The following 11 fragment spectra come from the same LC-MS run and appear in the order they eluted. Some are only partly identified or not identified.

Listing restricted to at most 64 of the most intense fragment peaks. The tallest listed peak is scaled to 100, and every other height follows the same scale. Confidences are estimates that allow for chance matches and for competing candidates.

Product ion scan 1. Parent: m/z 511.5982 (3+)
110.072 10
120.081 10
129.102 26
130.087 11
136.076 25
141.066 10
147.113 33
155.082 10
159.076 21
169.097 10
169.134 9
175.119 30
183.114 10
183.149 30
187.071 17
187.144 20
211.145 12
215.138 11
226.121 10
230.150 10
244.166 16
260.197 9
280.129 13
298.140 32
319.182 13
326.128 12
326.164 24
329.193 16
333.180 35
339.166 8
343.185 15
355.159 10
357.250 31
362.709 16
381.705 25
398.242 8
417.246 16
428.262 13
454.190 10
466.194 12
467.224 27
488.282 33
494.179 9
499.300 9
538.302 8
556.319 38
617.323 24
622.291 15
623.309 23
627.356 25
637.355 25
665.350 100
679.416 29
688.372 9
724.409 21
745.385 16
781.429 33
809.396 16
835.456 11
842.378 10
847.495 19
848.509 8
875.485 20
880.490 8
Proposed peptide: GEP[Oxidation]GPAGAVGPAGAVGPR (70%)
Precursor neutral mass: 1531.773 Da
Annotation:
a2 159.08
y1 175.12
b2 187.07
y3 329.19
int(P[Oxidation]GPA) 339.17
y8++ 362.71
y4 428.26
b5 454.19
int(P[Oxidation]GPAGA) 467.22
y5 499.30
y6 556.32
y7 627.36
y16-NH3++ 665.35
y8 724.41
y9 781.43
y10 880.49

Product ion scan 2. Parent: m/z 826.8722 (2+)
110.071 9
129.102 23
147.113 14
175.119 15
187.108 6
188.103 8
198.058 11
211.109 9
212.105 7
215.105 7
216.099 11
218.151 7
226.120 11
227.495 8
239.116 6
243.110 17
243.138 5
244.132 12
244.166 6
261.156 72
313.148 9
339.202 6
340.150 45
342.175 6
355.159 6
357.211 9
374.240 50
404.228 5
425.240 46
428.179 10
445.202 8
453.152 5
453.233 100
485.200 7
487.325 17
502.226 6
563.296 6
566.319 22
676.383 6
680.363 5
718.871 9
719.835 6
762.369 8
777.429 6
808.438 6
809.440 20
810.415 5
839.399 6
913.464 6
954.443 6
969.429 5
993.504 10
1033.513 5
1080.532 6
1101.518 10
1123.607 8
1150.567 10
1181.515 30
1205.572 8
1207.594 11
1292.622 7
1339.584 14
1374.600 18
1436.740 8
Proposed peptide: VDVSAPDMSIEGPEGK plus a sodium ion in place of a proton (+21.982 Da), site not determined (40%)
Precursor neutral mass: 1651.730 Da
Annotation:
y1-H2O 129.10
y1 147.11
a2 187.11
b2 215.11
y3 355.16
y14++ 719.84
y9 969.43
y11 1181.52
y13 1339.58

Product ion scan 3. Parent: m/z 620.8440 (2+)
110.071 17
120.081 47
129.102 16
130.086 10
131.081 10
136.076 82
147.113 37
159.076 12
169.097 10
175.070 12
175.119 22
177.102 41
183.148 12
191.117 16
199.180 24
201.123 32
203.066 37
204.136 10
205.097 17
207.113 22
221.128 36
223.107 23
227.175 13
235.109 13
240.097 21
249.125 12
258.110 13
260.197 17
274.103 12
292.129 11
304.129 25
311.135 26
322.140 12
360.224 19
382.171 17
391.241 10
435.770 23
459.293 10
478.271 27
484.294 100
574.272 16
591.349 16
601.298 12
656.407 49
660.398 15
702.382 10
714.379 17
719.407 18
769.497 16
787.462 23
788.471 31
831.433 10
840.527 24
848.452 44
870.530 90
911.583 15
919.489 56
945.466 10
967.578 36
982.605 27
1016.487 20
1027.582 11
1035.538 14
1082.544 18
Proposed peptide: SDAPPLTLEGIK (99%)
Molecular formula: C55H93N13O19 | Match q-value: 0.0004 | Taxon: Bos taurus | Precursor neutral mass: 1239.673 Da | Order not fixed by the main ion series: S1-D2, P5-L6, T7-G10
Annotation:
y1-H2O 129.10
y1-NH3 130.09
y1 147.11
a2 175.07
b2 203.07
y2 260.20
b3 274.10
y8++ 435.77
y9++ 484.29
y6 660.40
y8 870.53
y9 967.58

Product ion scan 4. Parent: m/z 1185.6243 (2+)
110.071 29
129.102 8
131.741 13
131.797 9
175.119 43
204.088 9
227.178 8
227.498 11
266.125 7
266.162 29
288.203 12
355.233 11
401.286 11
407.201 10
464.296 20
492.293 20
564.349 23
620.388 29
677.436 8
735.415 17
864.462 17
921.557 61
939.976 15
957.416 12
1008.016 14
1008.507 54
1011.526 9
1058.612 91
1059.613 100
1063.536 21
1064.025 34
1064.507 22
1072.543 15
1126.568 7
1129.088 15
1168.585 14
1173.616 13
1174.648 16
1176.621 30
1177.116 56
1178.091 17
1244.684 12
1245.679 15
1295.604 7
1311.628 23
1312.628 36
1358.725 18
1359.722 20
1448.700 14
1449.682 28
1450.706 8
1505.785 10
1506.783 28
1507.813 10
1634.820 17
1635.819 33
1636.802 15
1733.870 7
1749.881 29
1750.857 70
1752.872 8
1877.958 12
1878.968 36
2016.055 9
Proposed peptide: ILQHKDEFN[Deamidated]ADHPFIYIIR (90%)
Molecular formula: C111H164N28O30 | Taxon: Bos taurus | Precursor neutral mass: 2369.234 Da | Order not fixed by the main ion series: A10-D11, P13-F14
Annotation:
immonium H 110.07
y1 175.12
b2 227.18
int(QH) 266.13
int(HK) 266.16
y2 288.20
b3 355.23
y3 401.29
a4 464.30
b4 492.29
y4 564.35
b5 620.39
y5 677.44
b6 735.42
b7 864.46
y7 921.56
y15++ 939.98
y16++ 1008.51
b8 1011.53
y8 1058.61
y8 13C 1059.61
y17-H2O++ 1063.54
y17-NH3++ 1064.03
y17++ 1072.54
b9 1126.57
y18++ 1129.09
p-H2O++ 1176.62
p-NH3++ 1177.12
y10 1244.68
y10 13C 1245.68
b11-NH3 1295.60
b11 1312.63
y11 1359.72
b12 1449.68
y12 1506.78
y13 1635.82
y14 1750.86
y15 1878.97

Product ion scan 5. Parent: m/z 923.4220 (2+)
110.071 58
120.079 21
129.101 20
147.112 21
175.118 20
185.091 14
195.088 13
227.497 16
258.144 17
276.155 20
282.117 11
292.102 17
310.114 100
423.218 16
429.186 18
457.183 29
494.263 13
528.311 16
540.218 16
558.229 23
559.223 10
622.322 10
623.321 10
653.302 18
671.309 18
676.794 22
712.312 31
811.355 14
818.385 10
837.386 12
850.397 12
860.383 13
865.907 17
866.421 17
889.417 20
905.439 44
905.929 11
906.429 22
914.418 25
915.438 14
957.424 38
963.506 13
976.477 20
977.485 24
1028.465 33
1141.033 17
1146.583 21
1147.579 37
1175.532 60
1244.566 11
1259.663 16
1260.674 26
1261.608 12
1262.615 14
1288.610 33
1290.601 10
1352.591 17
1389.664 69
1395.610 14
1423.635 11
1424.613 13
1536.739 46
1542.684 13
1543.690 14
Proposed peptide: DGHFTLFAPTNEAFEK, carrying a sodium ion in place of a proton (+21.982 Da) at an undetermined site (90%)
Precursor neutral mass: 1844.829 Da
Annotation:
immonium H 110.07
immonium F 120.08
y1-H2O 129.10
y1 147.11
int(GH) 195.09
y2-H2O 258.14
y2 276.16
a3 282.12
b3-H2O 292.10
b3 310.11
y3 423.22
a4 429.19
b4 457.18
y4 494.26
b5-H2O 540.22
b5 558.23
b6-H2O 653.30
b6 671.31
b12++ 676.79
b13++ 712.31
b7 818.39
y14++ 837.39
y7 860.38
y15++ 865.91
b8 889.42
p-H2O++ 914.42
y8 957.42
y9 1028.47
y10 1175.53
y11 1288.61
b12 1352.59
y12 1389.66
b13 1423.64
y13 1536.74

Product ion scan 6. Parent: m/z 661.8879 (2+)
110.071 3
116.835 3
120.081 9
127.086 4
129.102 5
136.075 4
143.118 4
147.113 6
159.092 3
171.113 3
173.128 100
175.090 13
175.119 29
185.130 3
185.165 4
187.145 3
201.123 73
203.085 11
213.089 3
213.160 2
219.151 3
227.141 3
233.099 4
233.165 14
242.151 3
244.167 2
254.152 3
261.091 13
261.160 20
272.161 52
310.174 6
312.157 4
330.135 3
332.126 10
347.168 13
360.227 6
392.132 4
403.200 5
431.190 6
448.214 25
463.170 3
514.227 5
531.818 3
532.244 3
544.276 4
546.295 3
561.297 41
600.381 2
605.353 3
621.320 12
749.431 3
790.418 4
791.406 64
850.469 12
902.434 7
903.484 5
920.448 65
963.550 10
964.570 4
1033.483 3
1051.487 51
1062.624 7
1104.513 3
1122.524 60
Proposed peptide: LFVITKPDVYK (90%)
Molecular formula: C65H103N13O16 | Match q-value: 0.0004 | Taxon: Bos taurus | Precursor neutral mass: 1321.761 Da | Order not fixed by the main ion series: P7-V9
Annotation:
immonium F 120.08
y1-H2O 129.10
immonium Y 136.08
y1 147.11
a2 233.17
b2 261.16
y2 310.17
b3 360.23
y9++ 531.82
y10++ 605.35
y5 621.32
y6 749.43
y7 850.47
y8 963.55
y9 1062.62

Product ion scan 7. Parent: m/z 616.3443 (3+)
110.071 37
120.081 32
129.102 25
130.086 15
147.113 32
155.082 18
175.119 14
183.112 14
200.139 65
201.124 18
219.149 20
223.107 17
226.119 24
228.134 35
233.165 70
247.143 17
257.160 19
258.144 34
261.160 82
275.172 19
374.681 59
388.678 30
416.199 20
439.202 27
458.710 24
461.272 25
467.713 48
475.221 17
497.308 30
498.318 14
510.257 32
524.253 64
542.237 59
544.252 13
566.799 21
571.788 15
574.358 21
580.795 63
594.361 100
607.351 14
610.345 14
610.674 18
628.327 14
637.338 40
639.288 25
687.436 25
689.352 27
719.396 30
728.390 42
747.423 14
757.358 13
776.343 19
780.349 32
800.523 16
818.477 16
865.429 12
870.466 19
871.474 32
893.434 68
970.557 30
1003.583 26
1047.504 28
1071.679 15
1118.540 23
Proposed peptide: C[Pyro-carbamidomethyl]RIEPHTGLLLLSVQK (70%)
Precursor neutral mass: 1846.011 Da
Annotation:
immonium H 110.07
y1-H2O 129.10
y1-NH3 130.09
y1 147.11
int(LS-H2O) 183.11
int(VQ-CO) 200.14
int(LS) 201.12
int(VQ) 228.13
y2-H2O 257.16
y2-NH3 258.14
y2 275.17
b6++ 388.68
b7++ 439.20
b8-H2O++ 458.71
y4 461.27
b8++ 467.71
b9++ 524.25
b4 542.24
b10-H2O++ 571.79
y5 574.36
b10++ 580.80
p-H2O+++ 610.35
p-NH3+++ 610.67
b11-H2O++ 628.33
b11++ 637.34
b5 639.29
y6 687.44
b13-H2O++ 728.39
b6 776.34
y7 800.52
b9 1047.50
y10 1071.68

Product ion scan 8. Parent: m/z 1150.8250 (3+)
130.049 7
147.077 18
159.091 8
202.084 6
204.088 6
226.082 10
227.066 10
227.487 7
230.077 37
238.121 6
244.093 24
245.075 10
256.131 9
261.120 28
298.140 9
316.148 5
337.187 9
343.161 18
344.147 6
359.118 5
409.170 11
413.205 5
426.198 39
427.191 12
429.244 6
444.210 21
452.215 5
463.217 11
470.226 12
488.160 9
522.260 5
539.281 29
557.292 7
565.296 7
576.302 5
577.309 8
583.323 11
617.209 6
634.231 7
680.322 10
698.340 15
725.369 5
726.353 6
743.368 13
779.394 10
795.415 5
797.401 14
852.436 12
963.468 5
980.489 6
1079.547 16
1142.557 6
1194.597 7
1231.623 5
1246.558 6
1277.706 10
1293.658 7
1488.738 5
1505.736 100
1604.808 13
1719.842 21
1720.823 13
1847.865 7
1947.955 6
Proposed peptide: not identified
Precursor neutral mass: 3449.453 Da

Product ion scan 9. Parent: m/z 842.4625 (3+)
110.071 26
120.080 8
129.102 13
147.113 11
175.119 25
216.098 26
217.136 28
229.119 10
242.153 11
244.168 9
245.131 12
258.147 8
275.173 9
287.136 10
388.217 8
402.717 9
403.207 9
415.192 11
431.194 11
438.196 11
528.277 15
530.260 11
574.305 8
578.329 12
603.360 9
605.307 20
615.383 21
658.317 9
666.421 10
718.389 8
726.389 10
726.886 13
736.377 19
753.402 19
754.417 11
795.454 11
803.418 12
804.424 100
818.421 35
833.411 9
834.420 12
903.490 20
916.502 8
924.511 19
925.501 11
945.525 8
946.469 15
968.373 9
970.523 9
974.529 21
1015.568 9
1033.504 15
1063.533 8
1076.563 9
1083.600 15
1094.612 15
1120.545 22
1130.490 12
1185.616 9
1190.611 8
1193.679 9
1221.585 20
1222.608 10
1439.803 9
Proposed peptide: SQAQLPLKVEVEEVAVPEGFVQK selected as M+1 (99%)
Molecular formula: C114H186N28O36 | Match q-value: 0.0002 | Taxon: Bos taurus | Precursor neutral mass: 2524.366 Da (M+1 peak) | Order not fixed by the main ion series: S1-Q2, P6-E10, P17-E18, G19-V21
Annotation:
immonium F 120.08
y1-H2O 129.10
y1 147.11
b2 216.10
y2-NH3 258.15
y2 275.17
b3 287.14
y7++ 402.72
b4 415.19
int(PEGF) 431.19
b5 528.28
int(PEGFV) 530.26
y5 578.33
int(PEGFVQ) 658.32
int(PLKVEV) 666.42
b13++ 726.39
b13++ 13C 726.89
y7 804.42
y8 903.49
y9 974.53
b10 1094.61
y11-NH3 1185.62
b11 1193.68

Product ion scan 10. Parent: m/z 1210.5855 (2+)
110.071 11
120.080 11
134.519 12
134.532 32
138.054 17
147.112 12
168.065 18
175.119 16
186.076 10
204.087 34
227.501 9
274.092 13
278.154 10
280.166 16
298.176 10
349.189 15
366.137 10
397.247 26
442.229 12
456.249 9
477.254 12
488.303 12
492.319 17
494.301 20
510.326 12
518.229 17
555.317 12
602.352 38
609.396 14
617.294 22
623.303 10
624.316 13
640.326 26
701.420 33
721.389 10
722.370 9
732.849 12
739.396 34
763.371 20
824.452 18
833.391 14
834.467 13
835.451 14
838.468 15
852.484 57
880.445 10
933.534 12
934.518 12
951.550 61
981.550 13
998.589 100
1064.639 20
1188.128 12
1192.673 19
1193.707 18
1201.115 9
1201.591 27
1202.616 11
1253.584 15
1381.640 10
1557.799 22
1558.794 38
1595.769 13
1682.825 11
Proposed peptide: AVTGYRDPYTEQTISLFQAMK selected as M+1 (80%)
Precursor neutral mass: 2419.156 Da (M+1 peak)
Annotation:
immonium F 120.08
y1 147.11
y2 278.15
y3 349.19
y4 477.25
y5 624.32
b13-H2O++ 732.85
b7 763.37
b15-NH3++ 833.39
p-H2O++ 1201.12
p-NH3++ 1201.59
b11 1253.58
b12 1381.64
b14 1595.77
b15 1682.83

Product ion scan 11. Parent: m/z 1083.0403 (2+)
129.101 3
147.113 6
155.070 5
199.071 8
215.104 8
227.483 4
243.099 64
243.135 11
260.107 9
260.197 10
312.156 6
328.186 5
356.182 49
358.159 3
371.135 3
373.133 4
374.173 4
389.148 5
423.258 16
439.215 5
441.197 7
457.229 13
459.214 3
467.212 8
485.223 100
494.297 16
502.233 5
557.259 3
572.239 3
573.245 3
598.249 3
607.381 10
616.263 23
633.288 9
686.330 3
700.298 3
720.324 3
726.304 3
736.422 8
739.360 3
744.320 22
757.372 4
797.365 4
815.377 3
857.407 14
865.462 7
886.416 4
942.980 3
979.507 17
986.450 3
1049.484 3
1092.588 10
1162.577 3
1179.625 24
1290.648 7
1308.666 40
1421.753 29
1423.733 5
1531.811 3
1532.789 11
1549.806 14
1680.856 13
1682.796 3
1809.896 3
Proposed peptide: [Delta:H(2)C(2)]-TDLEMQIESLNEELAYLK (85%)
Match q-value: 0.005 | Precursor neutral mass: 2164.066 Da | Order not fixed by the main ion series: T1-D2
Annotation:
y1-H2O 129.10
y1 147.11
a2 215.10
b2 243.10
int(LE) 243.14
int(MQ) 260.11
y2 260.20
a3 328.19
b3 356.18
int(DLE) 358.16
int(EMQ-H2O) 371.14
int(NEE) 373.13
int(LEM) 374.17
int(EMQ) 389.15
y3 423.26
a4 457.23
b4-H2O 467.21
b4 485.22
y4 494.30
int(LEMQ) 502.23
b5-H2O 598.25
y5 607.38
b5 616.26
b6-H2O 726.30
y6 736.42
b6 744.32
b7 857.41
y7 865.46
y8 979.51
b8 986.45
y9 1092.59
y10 1179.63
y11-H2O 1290.65
y11 1308.67
y12 1421.75
y13-H2O 1531.81
y13-NH3 1532.79
y13 1549.81
y14 1680.86
y15 1809.90

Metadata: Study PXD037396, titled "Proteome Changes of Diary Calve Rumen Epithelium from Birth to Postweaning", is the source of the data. Species sampled: Bos taurus. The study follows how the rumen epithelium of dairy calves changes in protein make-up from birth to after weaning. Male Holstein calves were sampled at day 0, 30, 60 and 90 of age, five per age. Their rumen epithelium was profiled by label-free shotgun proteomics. Experimental condition: strain: Holstein; material: rumen epithelium. Peptides were produced with trypsin as the protease. Recorded with HCD fragmentation (instrument: Q Exactive HF).